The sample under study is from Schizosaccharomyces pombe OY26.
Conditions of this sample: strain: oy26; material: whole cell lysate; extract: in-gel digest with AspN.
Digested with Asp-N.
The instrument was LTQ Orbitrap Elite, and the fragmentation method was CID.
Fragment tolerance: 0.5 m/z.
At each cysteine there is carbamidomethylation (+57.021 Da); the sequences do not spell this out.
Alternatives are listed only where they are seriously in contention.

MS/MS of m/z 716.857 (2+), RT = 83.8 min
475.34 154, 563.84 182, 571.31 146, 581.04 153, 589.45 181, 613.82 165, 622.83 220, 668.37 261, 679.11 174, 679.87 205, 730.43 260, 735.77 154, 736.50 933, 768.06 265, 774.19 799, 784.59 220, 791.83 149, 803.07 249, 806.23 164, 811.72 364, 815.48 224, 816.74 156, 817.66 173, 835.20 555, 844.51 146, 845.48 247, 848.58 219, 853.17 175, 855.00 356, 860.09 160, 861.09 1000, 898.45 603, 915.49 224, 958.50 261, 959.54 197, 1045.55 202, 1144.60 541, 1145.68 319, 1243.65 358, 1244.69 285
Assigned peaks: 475.34 is y5, 844.51 is y8, 915.49 is y9, 845.48 is b7, 958.50 is b8, 1045.55 is b9, 1144.60 is b10, 1243.65 is b11, 571.31 is b5-H2O or y6-NH3, 959.54 is b8 M+1, 1145.68 is b10 M+1, 1244.69 is b11 M+1
Top hit: DESWAQKISVVNG
Confidence in the match: very strong
Alternative assignments: none close
Molecular formula: C62H97N17O22
Monoisotopic mass: 1431.6994 Da
Backbone bonds with an ion: 7 of 12
Protein's organism: Schizosaccharomyces pombe
Observed mass: 1431.699 Da